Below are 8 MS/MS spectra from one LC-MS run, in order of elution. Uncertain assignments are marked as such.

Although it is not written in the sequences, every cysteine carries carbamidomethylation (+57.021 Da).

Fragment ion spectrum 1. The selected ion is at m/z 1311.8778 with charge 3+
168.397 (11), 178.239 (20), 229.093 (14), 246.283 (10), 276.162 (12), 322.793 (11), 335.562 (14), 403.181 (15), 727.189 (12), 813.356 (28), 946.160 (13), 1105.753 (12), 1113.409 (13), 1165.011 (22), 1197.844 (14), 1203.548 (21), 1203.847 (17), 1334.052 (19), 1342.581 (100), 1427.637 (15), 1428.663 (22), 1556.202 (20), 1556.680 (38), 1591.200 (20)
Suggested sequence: NNPSQDS[Phospho]PCGLPEEGTLSETDRETCEQASTESATR
Estimated confidence: 50%
Not ruled out: NNPS[Phospho]QDSPCGLPEEGTLSETDRETCEQASTESATR 10%
The peaks do not settle the modification site.
Fragment matches, assuming the first:
168.397 11 unknown
178.239 20 unknown
229.093 14 b_2
246.283 10 unknown
276.162 12 y_2
322.793 11 unknown
335.562 14 unknown
403.181 15 y_8-NH3(2+)
727.189 12 unknown
813.356 28 y_14(2+)
946.160 13 unknown
1105.753 12 unknown
1113.409 13 unknown
1165.011 22 y_21(2+)
1197.844 14 unknown
1203.548 21 unknown
1203.847 17 unknown
1334.052 19 y_24-NH3(2+)
1342.581 100 y_24(2+)
1427.637 15 y_26(2+)
1428.663 22 unknown
1556.202 20 unknown
1556.680 38 unknown
1591.200 20 unknown

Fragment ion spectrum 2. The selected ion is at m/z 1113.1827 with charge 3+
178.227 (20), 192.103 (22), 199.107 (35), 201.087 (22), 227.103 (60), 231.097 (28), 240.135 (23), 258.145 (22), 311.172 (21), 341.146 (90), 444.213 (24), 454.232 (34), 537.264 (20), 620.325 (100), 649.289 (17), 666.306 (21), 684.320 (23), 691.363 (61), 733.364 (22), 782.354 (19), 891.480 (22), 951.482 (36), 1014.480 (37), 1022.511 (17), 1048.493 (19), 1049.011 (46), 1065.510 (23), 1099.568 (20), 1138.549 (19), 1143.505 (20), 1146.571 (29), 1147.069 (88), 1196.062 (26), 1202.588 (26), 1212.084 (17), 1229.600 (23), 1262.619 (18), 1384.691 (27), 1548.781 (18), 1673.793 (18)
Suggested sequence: YTPENLTEPVS[Phospho]PSASHYGVEHATVAPTSSTK
Estimated confidence: 35%
Not ruled out: YTPENLTEPVSPSAS[Phospho]HYGVEHATVAPTSSTK 15%; YTPENLTEPVSPS[Phospho]ASHYGVEHATVAPTSSTK 10%
The peaks do not settle the modification site.
Fragment matches, assuming the first:
178.227 20 unknown
192.103 22 unknown
199.107 35 unknown
201.087 22 unknown
227.103 60 unknown
231.097 28 unknown
240.135 23 unknown
258.145 22 unknown
311.172 21 unknown
341.146 90 internal-PEN
444.213 24 unknown
454.232 34 internal-PENL
537.264 20 unknown
620.325 100 y_6
649.289 17 unknown
666.306 21 unknown
684.320 23 internal-PENLTE
691.363 61 y_7
733.364 22 unknown
782.354 19 unknown
891.480 22 y_9
951.482 36 unknown
1014.480 37 unknown
1022.511 17 unknown
1048.493 19 unknown
1049.011 46 unknown
1065.510 23 unknown
1099.568 20 y_11
1138.549 19 unknown
1143.505 20 unknown
1146.571 29 y_23-H3PO4(2+)
1147.069 88 unknown
1196.062 26 unknown
1202.588 26 unknown
1212.084 17 unknown
1229.600 23 unknown
1262.619 18 unknown
1384.691 27 unknown
1548.781 18 unknown
1673.793 18 unknown

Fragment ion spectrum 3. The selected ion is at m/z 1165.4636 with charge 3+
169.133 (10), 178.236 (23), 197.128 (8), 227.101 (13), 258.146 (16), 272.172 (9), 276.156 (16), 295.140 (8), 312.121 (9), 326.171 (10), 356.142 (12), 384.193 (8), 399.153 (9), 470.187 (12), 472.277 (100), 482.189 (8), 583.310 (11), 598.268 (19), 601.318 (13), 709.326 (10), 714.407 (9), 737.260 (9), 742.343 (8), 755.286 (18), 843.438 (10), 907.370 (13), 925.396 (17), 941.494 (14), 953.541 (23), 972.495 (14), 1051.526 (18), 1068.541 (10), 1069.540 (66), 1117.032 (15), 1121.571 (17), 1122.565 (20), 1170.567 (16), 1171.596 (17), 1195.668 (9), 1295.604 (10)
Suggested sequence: GSAES[Phospho]PDEGITTTEGEGECEQT[Phospho]PEELEPVEK
Estimated confidence: 55%
Not ruled out: GS[Phospho]AESPDEGITTTEGEGECEQT[Phospho]PEELEPVEK 10%; GSAES[Phospho]PDEGITTT[Phospho]EGEGECEQTPEELEPVEK 5%; GSAES[Phospho]PDEGITT[Phospho]TEGEGECEQTPEELEPVEK 5%
The peaks do not settle the modification site.
Fragment matches, assuming the first:
169.133 10 internal-PV-CO
178.236 23 unknown
197.128 8 internal-PV
227.101 13 internal-PE
258.146 16 y_2-H2O
272.172 9 unknown
276.156 16 y_2
295.140 8 unknown
312.121 9 unknown
326.171 10 internal-EPV
356.142 12 internal-PEE
384.193 8 unknown
399.153 9 internal-PDEG
470.187 12 unknown
472.277 100 y_4
482.189 8 unknown
583.310 11 y_5-H2O
598.268 19 internal-PEELE
601.318 13 y_5
709.326 10 unknown
714.407 9 y_6
737.260 9 unknown
742.343 8 unknown
755.286 18 b_8-H3PO4
843.438 10 y_7
907.370 13 unknown
925.396 17 b_10-H3PO4
941.494 14 unknown
953.541 23 unknown
972.495 14 y_8
1051.526 18 y_9-H2O
1068.541 10 unknown
1069.540 66 y_9
1117.032 15 unknown
1121.571 17 unknown
1122.565 20 unknown
1170.567 16 unknown
1171.596 17 unknown
1195.668 9 unknown
1295.604 10 unknown

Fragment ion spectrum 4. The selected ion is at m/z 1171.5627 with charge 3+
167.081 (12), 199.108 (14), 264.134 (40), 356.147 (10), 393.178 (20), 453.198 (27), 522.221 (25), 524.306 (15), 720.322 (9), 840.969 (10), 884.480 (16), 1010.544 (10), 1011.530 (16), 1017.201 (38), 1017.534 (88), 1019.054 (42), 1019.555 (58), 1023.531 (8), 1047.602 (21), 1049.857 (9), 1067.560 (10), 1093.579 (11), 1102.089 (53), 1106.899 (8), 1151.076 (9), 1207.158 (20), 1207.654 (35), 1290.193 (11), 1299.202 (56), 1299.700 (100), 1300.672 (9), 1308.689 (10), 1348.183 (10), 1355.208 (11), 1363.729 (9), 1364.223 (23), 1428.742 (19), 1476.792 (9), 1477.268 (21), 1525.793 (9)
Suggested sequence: TPS[Phospho]PPEEPSPLPS[Phospho]PTASPNHTLAPASPAPVRPR
Estimated confidence: 85%
Not ruled out: T[Phospho]PSPPEEPSPLPS[Phospho]PTASPNHTLAPASPAPVRPR 5%
The peaks do not settle the modification site.
Mods: phosphorylation on S3 and phosphorylation on S13 | Explained intensity: 60% | Bonds covered: 8 of 32 | Residues whose order the peaks leave open: T1-P2, P4-E7, P8-L11, P12-S13, P14-A16, P18-A23, P24-R33
Fragment matches, assuming the first:
167.081 12 unknown
199.108 14 b_2
264.134 40 unknown
356.147 10 internal-PEE
393.178 20 unknown
453.198 27 internal-PPEE
522.221 25 unknown
524.306 15 y_10(2+)
720.322 9 b_7-H3PO4
840.969 10 y_16(2+)
884.480 16 y_17(2+)
1010.544 10 y_20-NH3(2+)
1011.530 16 unknown
1017.201 38 unknown
1017.534 88 unknown
1019.054 42 y_20(2+)
1019.555 58 y_20(2+)+i
1023.531 8 unknown
1047.602 21 y_10
1049.857 9 y_30(3+)
1067.560 10 unknown
1093.579 11 unknown
1102.089 53 y_22-H3PO4(2+)
1106.899 8 unknown
1151.076 9 y_22(2+)
1207.158 20 y_24-H3PO4(2+)
1207.654 35 y_24-H3PO4(2+)+i
1290.193 11 unknown
1299.202 56 y_26-H3PO4(2+)
1299.700 100 y_26-H3PO4(2+)+i
1300.672 9 unknown
1308.689 10 unknown
1348.183 10 y_26(2+)
1355.208 11 unknown
1363.729 9 y_27-H3PO4(2+)
1364.223 23 y_27-H3PO4(2+)+i
1428.742 19 unknown
1476.792 9 unknown
1477.268 21 unknown
1525.793 9 unknown

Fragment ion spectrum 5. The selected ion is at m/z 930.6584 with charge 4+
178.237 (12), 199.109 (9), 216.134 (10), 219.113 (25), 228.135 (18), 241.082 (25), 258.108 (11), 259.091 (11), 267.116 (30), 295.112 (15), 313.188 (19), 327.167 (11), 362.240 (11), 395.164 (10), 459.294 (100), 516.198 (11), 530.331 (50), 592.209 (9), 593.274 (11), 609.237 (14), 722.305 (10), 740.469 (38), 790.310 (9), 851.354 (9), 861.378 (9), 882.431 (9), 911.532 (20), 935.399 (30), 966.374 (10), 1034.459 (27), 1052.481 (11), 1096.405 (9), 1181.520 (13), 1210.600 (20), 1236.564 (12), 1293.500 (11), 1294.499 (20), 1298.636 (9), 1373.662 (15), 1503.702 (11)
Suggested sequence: YMAENPTAGVVQEEEEDNLEYDS[Phospho]DGNPIAPSKK
Estimated confidence: 85%
Mods: phosphorylation on S23 | Explained intensity: 72% | Bonds covered: 9 of 32 | Species: Mus musculus | Residues whose order the peaks leave open: Y1-M2, A3-N5, P6-G9, V11-D24, G25-N26, P27-I28, S31-K33
Fragment matches:
178.237 12 unknown
199.109 9 internal-PT
216.134 10 internal-SK
219.113 25 unknown
228.135 18 internal-VQ
241.082 25 internal-EE-H2O
258.108 11 internal-QE
259.091 11 internal-EE
267.116 30 a_2
295.112 15 b_2
313.188 19 internal-PSK
327.167 11 internal-PTAG
362.240 11 y_3
395.164 10 unknown
459.294 100 y_4
516.198 11 internal-QEEE
530.331 50 y_5
592.209 9 b_5-NH3
593.274 11 unknown
609.237 14 b_5
722.305 10 unknown
740.469 38 y_7
790.310 9 b_7-NH3
851.354 9 unknown
861.378 9 unknown
882.431 9 unknown
911.532 20 y_9
935.399 30 b_9
966.374 10 unknown
1034.459 27 b_10
1052.481 11 unknown
1096.405 9 unknown
1181.520 13 unknown
1210.600 20 y_12-H3PO4
1236.564 12 unknown
1293.500 11 unknown
1294.499 20 unknown
1298.636 9 unknown
1373.662 15 y_13-H3PO4
1503.702 11 unknown

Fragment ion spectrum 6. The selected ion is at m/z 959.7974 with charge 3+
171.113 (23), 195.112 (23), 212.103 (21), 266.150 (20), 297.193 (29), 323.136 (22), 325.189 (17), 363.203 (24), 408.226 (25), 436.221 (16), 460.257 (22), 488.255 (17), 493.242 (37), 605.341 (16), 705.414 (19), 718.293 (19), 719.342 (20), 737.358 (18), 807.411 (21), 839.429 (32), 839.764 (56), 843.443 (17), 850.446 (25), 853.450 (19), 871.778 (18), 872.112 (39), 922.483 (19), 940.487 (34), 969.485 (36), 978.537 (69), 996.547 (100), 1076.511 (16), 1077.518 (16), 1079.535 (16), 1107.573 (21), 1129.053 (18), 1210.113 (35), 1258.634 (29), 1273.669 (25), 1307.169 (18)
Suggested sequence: GLQGPGLGYPTSS[Phospho]TEDLQPGHSSASLIK
Estimated confidence: 15%
Not ruled out: GLQGPGLGYPTS[Phospho]STEDLQPGHSSASLIK 15%; GLQGPGLGYPTSST[Phospho]EDLQPGHSSASLIK 10%; GLQGPGLGYPT[Phospho]SSTEDLQPGHSSASLIK 10%
The peaks do not settle the modification site.
Fragment matches, assuming the first:
171.113 23 b_2
195.112 23 unknown
212.103 21 internal-GPG
266.150 20 unknown
297.193 29 unknown
323.136 22 unknown
325.189 17 internal-GPGL
363.203 24 unknown
408.226 25 unknown
436.221 16 b_5-NH3
460.257 22 unknown
488.255 17 unknown
493.242 37 b_6-NH3
605.341 16 b_7-H2O
705.414 19 y_7
718.293 19 unknown
719.342 20 unknown
737.358 18 unknown
807.411 21 unknown
839.429 32 unknown
839.764 56 unknown
843.443 17 b_9
850.446 25 unknown
853.450 19 unknown
871.778 18 unknown
872.112 39 unknown
922.483 19 b_10-H2O
940.487 34 b_10
969.485 36 unknown
978.537 69 y_10-H2O
996.547 100 y_10
1076.511 16 unknown
1077.518 16 unknown
1079.535 16 unknown
1107.573 21 y_11-NH3
1129.053 18 unknown
1210.113 35 unknown
1258.634 29 unknown
1273.669 25 unknown
1307.169 18 unknown

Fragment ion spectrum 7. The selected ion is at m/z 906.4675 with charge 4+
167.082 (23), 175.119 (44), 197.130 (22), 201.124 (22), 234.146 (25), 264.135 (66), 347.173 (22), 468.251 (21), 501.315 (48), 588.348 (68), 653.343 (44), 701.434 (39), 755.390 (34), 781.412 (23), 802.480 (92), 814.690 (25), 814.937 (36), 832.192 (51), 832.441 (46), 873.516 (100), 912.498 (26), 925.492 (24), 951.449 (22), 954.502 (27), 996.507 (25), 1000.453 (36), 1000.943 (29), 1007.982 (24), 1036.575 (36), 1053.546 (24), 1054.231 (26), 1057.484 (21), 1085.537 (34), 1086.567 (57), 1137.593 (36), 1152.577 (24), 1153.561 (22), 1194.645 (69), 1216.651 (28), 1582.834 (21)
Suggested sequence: VTS[Phospho]PPTVQSTISSSPIHQLSSTIGTYATLSPTKR
Estimated confidence: 45%
Not ruled out: VTSPPTVQS[Phospho]TISSSPIHQLSSTIGTYATLSPTKR 15%; VTSPPTVQSTISSS[Phospho]PIHQLSSTIGTYATLSPTKR 10%; VTSPPT[Phospho]VQSTISSSPIHQLSSTIGTYATLSPTKR 10%
The peaks do not settle the modification site.
Fragment matches, assuming the first:
167.082 23 unknown
175.119 44 y_1
197.130 22 unknown
201.124 22 b_2
234.146 25 unknown
264.135 66 unknown
347.173 22 unknown
468.251 21 unknown
501.315 48 y_4
588.348 68 y_5
653.343 44 unknown
701.434 39 y_6
755.390 34 unknown
781.412 23 unknown
802.480 92 y_7
814.690 25 y_31(4+)
814.937 36 y_31(4+)+i
832.192 51 unknown
832.441 46 unknown
873.516 100 y_8
912.498 26 y_17(2+)
925.492 24 unknown
951.449 22 unknown
954.502 27 y_27(3+)
996.507 25 unknown
1000.453 36 unknown
1000.943 29 unknown
1007.982 24 unknown
1036.575 36 y_9
1053.546 24 y_30(3+)
1054.231 26 unknown
1057.484 21 unknown
1085.537 34 unknown
1086.567 57 unknown
1137.593 36 unknown
1152.577 24 unknown
1153.561 22 unknown
1194.645 69 y_11
1216.651 28 y_23(2+)
1582.834 21 y_15

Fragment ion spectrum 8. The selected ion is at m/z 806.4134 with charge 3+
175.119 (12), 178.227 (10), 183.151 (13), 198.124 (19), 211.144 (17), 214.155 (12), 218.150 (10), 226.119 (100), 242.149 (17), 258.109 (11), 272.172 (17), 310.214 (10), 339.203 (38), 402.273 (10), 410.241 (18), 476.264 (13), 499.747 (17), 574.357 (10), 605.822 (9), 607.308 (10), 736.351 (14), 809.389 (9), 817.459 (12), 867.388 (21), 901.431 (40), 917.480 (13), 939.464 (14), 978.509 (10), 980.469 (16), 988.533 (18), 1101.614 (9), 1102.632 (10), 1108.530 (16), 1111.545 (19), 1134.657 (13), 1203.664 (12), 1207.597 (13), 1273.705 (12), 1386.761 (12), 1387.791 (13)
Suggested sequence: RQS[Phospho]PAPALPIVVQLMEMGFPR
Estimated confidence: 99%
Mods: phosphorylation on S3 | Explained intensity: 31% | Bonds covered: 11 of 20 | Residues whose order the peaks leave open: R1-L8, I10-V11, G18-F19
Fragment matches:
175.119 12 y_1
178.227 10 unknown
183.151 13 unknown
198.124 19 unknown
211.144 17 unknown
214.155 12 unknown
218.150 10 unknown
226.119 100 unknown
242.149 17 unknown
258.109 11 unknown
272.172 17 y_2
310.214 10 internal-PIV
339.203 38 unknown
402.273 10 unknown
410.241 18 unknown
476.264 13 y_4
499.747 17 b_9(2+)
574.357 10 unknown
605.822 9 b_11(2+)
607.308 10 y_5
736.351 14 y_6
809.389 9 unknown
817.459 12 unknown
867.388 21 y_7
901.431 40 b_8
917.480 13 unknown
939.464 14 unknown
978.509 10 unknown
980.469 16 y_8
988.533 18 unknown
1101.614 9 unknown
1102.632 10 unknown
1108.530 16 y_9
1111.545 19 unknown
1134.657 13 unknown
1203.664 12 unknown
1207.597 13 y_10
1273.705 12 unknown
1386.761 12 unknown
1387.791 13 unknown

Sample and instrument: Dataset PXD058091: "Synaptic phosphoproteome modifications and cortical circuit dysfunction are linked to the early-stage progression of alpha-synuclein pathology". The sample analysed here came from Mus musculus. The sample: strain: C57; material: sensorimotor cortex homogenate; treatment: monomeric alpha-synuclein (control); time: 3 months post-injection; extract: phosphopeptide enrichment (PolyMAC). The digesting enzyme was trypsin. Run on Orbitrap Fusion Lumos, fragmented with HCD.